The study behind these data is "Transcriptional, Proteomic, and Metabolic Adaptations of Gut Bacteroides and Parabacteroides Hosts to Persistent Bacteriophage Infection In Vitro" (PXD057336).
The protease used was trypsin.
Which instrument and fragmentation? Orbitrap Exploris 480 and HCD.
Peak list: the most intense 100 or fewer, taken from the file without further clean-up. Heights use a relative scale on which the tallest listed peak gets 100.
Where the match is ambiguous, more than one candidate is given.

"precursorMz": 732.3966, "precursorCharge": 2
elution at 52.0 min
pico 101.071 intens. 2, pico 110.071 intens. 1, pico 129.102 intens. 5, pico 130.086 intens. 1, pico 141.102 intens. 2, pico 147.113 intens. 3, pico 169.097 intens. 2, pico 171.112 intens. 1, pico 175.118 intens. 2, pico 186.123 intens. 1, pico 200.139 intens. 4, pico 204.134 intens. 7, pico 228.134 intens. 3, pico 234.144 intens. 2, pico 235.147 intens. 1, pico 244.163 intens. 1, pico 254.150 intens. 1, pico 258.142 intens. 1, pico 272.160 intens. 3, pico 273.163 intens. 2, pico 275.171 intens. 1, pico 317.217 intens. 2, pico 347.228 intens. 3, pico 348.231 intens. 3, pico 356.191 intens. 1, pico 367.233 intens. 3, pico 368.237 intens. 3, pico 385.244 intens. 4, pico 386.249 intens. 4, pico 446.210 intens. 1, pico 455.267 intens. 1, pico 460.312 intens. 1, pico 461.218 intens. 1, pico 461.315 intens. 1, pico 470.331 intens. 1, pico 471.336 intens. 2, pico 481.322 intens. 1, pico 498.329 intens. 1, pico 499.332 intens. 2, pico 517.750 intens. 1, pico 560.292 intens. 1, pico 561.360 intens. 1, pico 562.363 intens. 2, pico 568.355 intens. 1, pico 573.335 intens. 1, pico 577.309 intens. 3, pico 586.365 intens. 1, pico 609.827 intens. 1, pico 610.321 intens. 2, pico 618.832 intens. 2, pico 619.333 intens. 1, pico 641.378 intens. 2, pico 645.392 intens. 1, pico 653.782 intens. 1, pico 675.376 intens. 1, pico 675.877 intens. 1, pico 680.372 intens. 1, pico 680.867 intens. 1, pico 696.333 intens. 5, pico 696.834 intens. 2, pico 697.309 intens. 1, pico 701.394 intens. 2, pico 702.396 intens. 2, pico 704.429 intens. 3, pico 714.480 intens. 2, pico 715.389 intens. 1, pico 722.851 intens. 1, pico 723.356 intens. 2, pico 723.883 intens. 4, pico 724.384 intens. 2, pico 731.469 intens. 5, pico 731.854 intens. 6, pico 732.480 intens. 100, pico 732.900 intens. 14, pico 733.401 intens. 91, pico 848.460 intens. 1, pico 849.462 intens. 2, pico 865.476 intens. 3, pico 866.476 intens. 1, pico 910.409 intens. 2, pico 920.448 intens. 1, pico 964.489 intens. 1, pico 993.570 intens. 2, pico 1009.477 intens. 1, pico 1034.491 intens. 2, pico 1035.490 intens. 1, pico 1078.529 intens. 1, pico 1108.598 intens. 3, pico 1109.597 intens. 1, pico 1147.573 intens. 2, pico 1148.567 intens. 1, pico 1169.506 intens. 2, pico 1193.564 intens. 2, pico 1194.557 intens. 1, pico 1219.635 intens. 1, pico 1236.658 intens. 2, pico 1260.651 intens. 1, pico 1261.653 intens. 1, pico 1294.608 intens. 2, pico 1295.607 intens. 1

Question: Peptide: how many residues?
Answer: Length: 13 residues.

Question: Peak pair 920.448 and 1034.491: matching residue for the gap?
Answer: It works out to 114.043, which fits asparagine (N) (residue mass 114.043).

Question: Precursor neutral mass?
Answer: The expression (m/z − 1.00728) × 2 evaluates to 1462.779 Da.

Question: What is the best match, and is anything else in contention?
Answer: {"NLQDKGYTNLIGK": 0.99}

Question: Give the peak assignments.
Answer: 204.134 = y2, 129.102 = y1-H2O, 200.139 = a2, 723.883 = prec-NH3^2, 865.476 = y8, 147.113 = y1, 228.134 = b2, 1108.598 = y10, 101.071 = imm(Q), 317.217 = y3, 1147.573 = b10, 724.384 = prec-NH3^2+i, 1034.491 = b9, 610.321 = y11-NH3^2, 993.570 = y9, 1236.658 = y11, 618.832 = y11^2, 675.376 = y12^2, 1260.651 = b11, 866.476 = y8+i, 1109.597 = y10+i, 356.191 = b3, 645.392 = y6, 609.827 = y11-H2O^2, 130.086 = y1-NH3, 1148.567 = b10+i, 186.123 = y2-H2O, 920.448 = b8, 517.750 = b9^2, 619.333 = y11^2+i, 1035.490 = b9+i, 1261.653 = b11+i, 675.877 = y12^2+i, 1219.635 = y11-NH3

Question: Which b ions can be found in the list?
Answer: b2, b3, b8, b9, b10 and b11.